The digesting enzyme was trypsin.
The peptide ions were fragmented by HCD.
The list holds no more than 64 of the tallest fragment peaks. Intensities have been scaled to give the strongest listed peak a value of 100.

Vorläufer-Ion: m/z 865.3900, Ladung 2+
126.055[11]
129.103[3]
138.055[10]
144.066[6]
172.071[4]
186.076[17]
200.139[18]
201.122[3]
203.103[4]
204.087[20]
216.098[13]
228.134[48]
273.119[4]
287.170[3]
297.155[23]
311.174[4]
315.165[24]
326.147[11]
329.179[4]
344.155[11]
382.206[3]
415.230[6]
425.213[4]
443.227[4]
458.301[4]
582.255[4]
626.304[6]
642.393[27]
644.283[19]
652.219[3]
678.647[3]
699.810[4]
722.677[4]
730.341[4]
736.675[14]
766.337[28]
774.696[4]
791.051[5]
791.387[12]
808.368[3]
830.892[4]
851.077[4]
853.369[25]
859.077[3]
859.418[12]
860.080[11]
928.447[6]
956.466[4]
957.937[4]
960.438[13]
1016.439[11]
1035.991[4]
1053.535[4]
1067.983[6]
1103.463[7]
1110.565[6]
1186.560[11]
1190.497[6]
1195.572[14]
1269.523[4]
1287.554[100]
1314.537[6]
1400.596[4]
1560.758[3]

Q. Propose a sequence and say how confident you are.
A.
1) (+43.01)-ALSQPSSYSPSC(+57.02)TSSK (0.99)

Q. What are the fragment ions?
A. 1287.554 [y12]; 228.134 [b2]; 766.337 [y7]; 853.369 [y8]; 315.165 [b3]; 297.155 [b3-H2O]; 644.283 [y12²⁺]; 200.139 [a2]; 216.098 [int. SQ]; 1016.439 [y9]; 1103.463 [y10]; 1190.497 [y11]; 415.230 [a4]; 582.255 [y5]; 443.227 [b4]; 425.213 [b4-H2O]; 1269.523 [y12-H2O]; 287.170 [a3]; 201.122 [int. LS]; 808.368 [y15²⁺]; 129.103 [y1-H2O]